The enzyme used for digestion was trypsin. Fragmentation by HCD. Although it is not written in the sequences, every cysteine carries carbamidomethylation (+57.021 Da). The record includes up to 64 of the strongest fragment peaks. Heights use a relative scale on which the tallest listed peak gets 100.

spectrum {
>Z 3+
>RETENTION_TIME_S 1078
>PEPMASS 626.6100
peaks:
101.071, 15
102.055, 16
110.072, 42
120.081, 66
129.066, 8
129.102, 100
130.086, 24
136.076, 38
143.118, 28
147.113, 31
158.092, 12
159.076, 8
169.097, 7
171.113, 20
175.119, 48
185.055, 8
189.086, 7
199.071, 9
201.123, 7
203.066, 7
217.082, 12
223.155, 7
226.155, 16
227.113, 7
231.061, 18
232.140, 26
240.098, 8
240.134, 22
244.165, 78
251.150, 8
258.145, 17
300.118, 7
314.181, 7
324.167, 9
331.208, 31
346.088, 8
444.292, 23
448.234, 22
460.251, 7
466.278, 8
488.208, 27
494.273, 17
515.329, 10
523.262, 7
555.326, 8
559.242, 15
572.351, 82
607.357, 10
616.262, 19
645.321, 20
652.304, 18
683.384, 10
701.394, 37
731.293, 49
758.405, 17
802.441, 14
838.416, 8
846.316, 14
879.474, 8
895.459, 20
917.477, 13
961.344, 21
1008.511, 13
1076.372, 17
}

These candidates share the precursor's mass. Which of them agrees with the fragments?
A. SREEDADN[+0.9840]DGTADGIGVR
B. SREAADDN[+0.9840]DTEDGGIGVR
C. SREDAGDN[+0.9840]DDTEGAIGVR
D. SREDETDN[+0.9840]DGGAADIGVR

(C)
Matching the b and y ions to the spectrum gives 3 for A, 3 for B, 15 for C and 6 for D.

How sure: 0.99
Interpreted peaks: 175.119 = y1, 331.208 = y3, 444.292 = y4, 515.329 = y5, 572.351 = y6, 701.394 = y7, 802.441 = y8, 917.477 = y9, 488.208 = b4, 559.242 = b5, 616.262 = b6, 731.293 = b7, 846.316 = b8, 961.344 = b9, 1076.372 = b10, 158.092 = y1-NH3, 314.181 = y3-NH3, 555.326 = y6-NH3, 683.384 = y7-H2O, 227.113 = b2-NH3, 346.088 = internal DN[+0.9840]D, 102.055 = imm(E)